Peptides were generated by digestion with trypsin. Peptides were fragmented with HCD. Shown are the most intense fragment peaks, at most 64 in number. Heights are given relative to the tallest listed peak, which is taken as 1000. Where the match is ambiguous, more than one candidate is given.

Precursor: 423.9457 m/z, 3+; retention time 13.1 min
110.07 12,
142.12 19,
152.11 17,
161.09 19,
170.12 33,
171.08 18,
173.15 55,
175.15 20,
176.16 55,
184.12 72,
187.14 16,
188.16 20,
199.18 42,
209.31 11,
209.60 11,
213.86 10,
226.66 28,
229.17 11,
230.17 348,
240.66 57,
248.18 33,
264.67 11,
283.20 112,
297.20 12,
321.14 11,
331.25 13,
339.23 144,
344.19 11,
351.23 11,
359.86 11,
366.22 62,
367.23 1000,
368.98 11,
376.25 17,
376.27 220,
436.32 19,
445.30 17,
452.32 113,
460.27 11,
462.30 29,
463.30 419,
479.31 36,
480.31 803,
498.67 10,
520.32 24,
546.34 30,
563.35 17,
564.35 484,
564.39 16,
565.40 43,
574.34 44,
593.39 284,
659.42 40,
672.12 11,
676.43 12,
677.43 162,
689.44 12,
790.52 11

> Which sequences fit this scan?
[+229.1629]-HLLLTSK[+229.1629] [99%]

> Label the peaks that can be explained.
| m/z | ion |
|---|---|
| 367.23 | b1 |
| 480.31 | b2 |
| 564.35 | y3 |
| 463.30 | y2 |
| 230.17 | tag ion |
| 593.39 | b3 |
| 376.27 | y1 |
| 677.43 | y4 |
| 339.23 | a1 |
| 452.32 | a2 |
| 184.12 | b1^2+ |
| 240.66 | b2^2+ |
| 565.40 | a3 |
| 659.42 | y4-H2O |
| 546.34 | y3-H2O |
| 462.30 | b2-H2O |
| 445.30 | y2-H2O |
| 297.20 | b3^2+ |
| 110.07 | Imm-H |
| 790.52 | y5 |

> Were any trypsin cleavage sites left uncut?
Missed sites: 0.

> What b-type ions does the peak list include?
b1, b2 and b3.

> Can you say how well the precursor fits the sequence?
Error -5.5 ppm vs. calculated m/z 423.9480.